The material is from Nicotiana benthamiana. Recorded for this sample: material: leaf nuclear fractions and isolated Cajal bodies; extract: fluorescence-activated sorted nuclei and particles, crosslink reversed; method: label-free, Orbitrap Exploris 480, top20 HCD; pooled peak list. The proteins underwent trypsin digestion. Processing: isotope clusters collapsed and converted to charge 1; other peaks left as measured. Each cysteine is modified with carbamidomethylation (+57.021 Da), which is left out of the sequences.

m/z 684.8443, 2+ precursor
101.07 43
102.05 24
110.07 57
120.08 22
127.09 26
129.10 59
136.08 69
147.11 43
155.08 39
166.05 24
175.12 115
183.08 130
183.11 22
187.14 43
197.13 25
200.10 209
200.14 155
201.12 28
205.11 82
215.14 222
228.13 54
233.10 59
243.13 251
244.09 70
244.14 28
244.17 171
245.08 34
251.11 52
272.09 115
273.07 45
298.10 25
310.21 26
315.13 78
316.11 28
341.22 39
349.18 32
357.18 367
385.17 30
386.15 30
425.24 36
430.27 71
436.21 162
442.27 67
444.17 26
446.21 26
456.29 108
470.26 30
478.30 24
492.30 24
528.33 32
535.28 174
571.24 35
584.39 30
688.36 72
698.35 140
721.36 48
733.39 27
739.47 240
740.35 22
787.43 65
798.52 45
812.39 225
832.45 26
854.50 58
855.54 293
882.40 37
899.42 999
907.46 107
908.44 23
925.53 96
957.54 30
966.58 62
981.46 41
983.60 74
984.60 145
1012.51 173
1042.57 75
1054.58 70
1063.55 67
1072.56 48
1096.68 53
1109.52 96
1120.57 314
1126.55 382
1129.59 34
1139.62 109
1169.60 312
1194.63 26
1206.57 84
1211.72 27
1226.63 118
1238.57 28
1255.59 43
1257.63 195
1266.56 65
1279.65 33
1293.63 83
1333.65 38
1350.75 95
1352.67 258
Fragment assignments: 175.12 y1 | 349.18 y3 | 436.21 y4 | 535.28 y5 | 698.35 y6 | 812.39 y7 | 899.42 y8 | 1012.51 y9 | 1126.55 y10 | 1255.59 y11 | 243.13 b2 | 357.18 b3 | 470.26 b4 | 244.14 y2-H2O | 882.40 y8-NH3 | 1109.52 y10-NH3 | 1238.57 y11-NH3 | 215.14 a2 | 442.27 a4 | 102.05 imm E | 136.08 imm Y
Assignment: LENISNYVSSSR
Estimated confidence: 99%
PTMs: none; Molecular formula: C57H93N17O22; Calculated monoisotopic mass: 1367.6681 Da; Matched intensity: 38%; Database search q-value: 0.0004